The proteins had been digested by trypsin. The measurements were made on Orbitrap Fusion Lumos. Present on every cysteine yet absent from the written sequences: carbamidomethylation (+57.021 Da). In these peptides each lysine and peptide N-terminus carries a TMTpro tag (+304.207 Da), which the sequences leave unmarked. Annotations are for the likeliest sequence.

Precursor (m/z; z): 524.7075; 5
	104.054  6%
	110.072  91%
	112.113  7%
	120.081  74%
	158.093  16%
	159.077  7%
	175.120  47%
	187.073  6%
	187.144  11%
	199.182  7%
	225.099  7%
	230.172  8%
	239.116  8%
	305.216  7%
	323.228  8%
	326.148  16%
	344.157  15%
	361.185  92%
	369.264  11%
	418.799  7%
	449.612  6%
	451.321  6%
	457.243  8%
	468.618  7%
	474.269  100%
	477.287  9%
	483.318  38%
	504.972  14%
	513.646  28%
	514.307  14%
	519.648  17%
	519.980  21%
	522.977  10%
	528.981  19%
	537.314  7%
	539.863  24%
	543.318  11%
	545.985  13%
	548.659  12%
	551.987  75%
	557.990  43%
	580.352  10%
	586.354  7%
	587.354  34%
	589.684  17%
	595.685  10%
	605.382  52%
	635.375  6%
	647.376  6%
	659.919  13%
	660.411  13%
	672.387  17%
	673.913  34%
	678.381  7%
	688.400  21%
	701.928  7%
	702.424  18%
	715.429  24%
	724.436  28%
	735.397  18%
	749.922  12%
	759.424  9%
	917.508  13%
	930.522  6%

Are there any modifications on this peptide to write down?
No.

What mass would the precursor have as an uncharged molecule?
The expression (m/z − 1.00728) × 5 evaluates to 2618.501 Da.

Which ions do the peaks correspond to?
| m/z | ion |
|---|---|
| 175.12 | y1 |
| 361.19 | y3 |
| 474.27 | y4 |
| 587.35 | y5 |
| 688.40 | y6 |
| 369.26 | b1++ |
| 418.80 | b2++ |
| 483.32 | b3++ |
| 539.86 | b4++ |
| 605.38 | b5++ |
| 673.91 | b6++ |
| 449.61 | b6+++ |
| 724.44 | b7++ |
| 528.98 | b8+++ |
| 557.99 | b9+++ |
| 595.69 | b10+++ |
| 158.09 | y1-NH3 |
| 344.16 | y3-NH3 |
| 457.24 | y4-NH3 |
| 715.43 | b7-H2O++ |
| 159.08 | GE-CO internal |
| 187.07 | GE internal |
| 225.10 | HS internal |
| 239.12 | HT internal |
| 326.15 | THS internal |
| 104.05 | M immonium |
| 110.07 | H immonium |
| 120.08 | F immonium |
| 305.22 | intact tag |

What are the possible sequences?
KVEIMHTHSLFTLLGER, 99%

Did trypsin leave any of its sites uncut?
No cut occurred after K1, so the count is 1.

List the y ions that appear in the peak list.
y1, y3, y4, y5 and y6.

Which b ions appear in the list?
b1, b2, b3, b4, b5, b6, b7, b8, b9 and b10.

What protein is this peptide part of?
Neurobeachin (Nbea, Q9EPN1), residues 771 to 787.